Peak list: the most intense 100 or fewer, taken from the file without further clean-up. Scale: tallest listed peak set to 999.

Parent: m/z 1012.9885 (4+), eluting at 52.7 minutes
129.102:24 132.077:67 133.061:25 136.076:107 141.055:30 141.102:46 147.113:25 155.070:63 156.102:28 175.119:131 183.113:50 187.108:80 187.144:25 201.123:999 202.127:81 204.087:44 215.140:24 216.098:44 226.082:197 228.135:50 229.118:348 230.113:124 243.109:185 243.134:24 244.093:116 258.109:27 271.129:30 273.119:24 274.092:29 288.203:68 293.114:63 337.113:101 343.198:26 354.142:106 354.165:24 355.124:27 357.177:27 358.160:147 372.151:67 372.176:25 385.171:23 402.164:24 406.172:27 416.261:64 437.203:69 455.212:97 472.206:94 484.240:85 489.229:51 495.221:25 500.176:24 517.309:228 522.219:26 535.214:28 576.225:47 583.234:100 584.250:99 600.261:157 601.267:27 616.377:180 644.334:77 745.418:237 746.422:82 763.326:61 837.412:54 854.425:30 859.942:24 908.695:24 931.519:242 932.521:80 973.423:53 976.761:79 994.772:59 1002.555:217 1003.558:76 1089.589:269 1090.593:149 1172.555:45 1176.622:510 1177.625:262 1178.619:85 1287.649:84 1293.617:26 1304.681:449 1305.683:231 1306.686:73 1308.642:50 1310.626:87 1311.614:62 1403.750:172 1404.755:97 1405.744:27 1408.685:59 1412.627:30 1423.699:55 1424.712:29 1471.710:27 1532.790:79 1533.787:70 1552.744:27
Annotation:
175.12 y1
288.20 y2
416.26 y3
517.31 y4
616.38 y5
745.42 y6
931.52 y7
1002.56 y8
1089.59 y9
1176.62 y10
1304.68 y11
1403.75 y12
1532.79 y13
229.12 b2
358.16 b3
472.21 b4
600.26 b5
763.33 b6
1287.65 y11-NH3
644.33 y11-NH3++
583.23 b5-NH3
201.12 a2
187.11 int. VS
187.14 int. IT-CO
215.14 int. IT
216.10 int. QS
226.08 int. EN-H2O
228.14 int. VQ
230.11 int. TQ
243.11 int. NQ
243.13 int. IE
244.09 int. EN
258.11 int. QE
273.12 int. SGQ
293.11 int. YE
343.20 int. TQI
354.14 int. ENQ-H2O
357.18 int. IEN
372.15 int. ENQ
402.16 int. SGQE
406.17 int. NQY
495.22 int. EHEV
522.22 int. QYET
535.21 int. ENQY
136.08 immonium Y
202.13 a2 13C
601.27 b5 13C
746.42 y6 13C
932.52 y7 13C
1003.56 y8 13C
1090.59 y9 13C
1177.63 y10 13C
1178.62 y10 13C2
1305.68 y11 13C
1306.69 y11 13C2
1404.76 y12 13C
1533.79 y13 13C
Peptide: DIENQYETQITQIEHEVSSSGQEVQSSAK(cm)EVTQLR - 75%; none of these - 25%

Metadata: Organisms in this study: Caenorhabditis elegans and Homo sapiens. Digestion was done with trypsin. Fragment ions were generated by HCD.